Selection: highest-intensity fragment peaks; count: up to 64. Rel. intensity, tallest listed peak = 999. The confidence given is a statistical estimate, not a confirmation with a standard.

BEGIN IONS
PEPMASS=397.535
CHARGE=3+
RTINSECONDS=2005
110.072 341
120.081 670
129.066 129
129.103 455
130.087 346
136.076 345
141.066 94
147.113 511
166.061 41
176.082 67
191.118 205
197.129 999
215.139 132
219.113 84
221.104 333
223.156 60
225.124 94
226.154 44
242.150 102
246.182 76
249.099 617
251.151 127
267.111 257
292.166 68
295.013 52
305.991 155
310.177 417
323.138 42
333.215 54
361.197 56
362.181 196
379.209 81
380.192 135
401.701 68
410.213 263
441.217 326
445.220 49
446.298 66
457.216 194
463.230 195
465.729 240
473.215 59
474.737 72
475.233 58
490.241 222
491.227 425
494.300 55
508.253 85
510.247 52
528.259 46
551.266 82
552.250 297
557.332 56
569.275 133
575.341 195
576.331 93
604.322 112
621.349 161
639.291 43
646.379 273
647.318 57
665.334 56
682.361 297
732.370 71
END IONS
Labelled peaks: y1 +K at 147.113, y2 +Y at 310.177, y3 +M at 441.217, y4 +Q at 569.275, y5 +L at 682.361, y6 2+ +H at 410.213, y7 2+ +E at 474.737, y1-H2O at 129.103, y1-NH3 at 130.087, y2-H2O at 292.166, y4-H2O at 551.266, y4-NH3 at 552.250, y5-NH3 at 665.334, y6-NH3 2+ at 401.701, y7-H2O 2+ at 465.729, b2-H2O at 225.124, b4-H2O at 491.227, b6-H2O at 732.370, a2 at 215.139, int LEH-H2O at 362.181, int HLQ at 379.209, int LEH at 380.192, int EHLQ at 508.253, int HLQM at 510.247, imm H at 110.072, imm Y at 136.076
Plausible peptides:
1. ELEHLQMYK (0.99)

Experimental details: organism=Homo sapiens. Digestion of the proteins employed trypsin. Fragmentation mode: HCD.